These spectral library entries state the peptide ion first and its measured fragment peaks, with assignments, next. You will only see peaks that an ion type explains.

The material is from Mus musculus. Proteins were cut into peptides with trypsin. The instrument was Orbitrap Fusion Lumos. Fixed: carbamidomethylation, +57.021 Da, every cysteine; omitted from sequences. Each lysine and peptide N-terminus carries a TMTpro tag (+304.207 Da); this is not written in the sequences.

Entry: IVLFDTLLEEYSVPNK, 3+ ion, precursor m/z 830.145
120.080 14 F immonium
136.075 9 Y immonium
199.071 3 DT-H2O internal
199.180 2 LL-CO internal
212.102 2 PN internal
215.138 5 TL internal
217.081 2 DT internal
227.175 3 LL internal
231.097 2 EE-CO internal
241.081 4 EE-H2O internal
243.133 8 LE internal
259.092 6 EE internal
263.102 5 FD internal
305.213 9 whole tag
346.139 10 FDT-H2O internal
364.149 2 FDT internal
372.175 3 LEE internal
376.186 3 LFD internal
390.303 4 a1
418.297 17 b1
451.319 25 y1
517.366 25 b2
548.335 2 y2-NH3
565.362 13 y2
630.449 53 b3
645.388 2 y3-NH3
662.414 100 y3
749.523 2 a4
761.481 5 y4
777.517 26 b4
848.512 4 y5
892.544 37 b5
965.597 4 a6
975.581 59 b6-H2O
993.591 63 b6
1011.578 2 y6
1078.680 3 a7
1088.665 31 b7-H2O
1106.674 24 b7
1219.761 8 b8
1348.798 3 b9
1477.841 2 b10
Confidence: very strong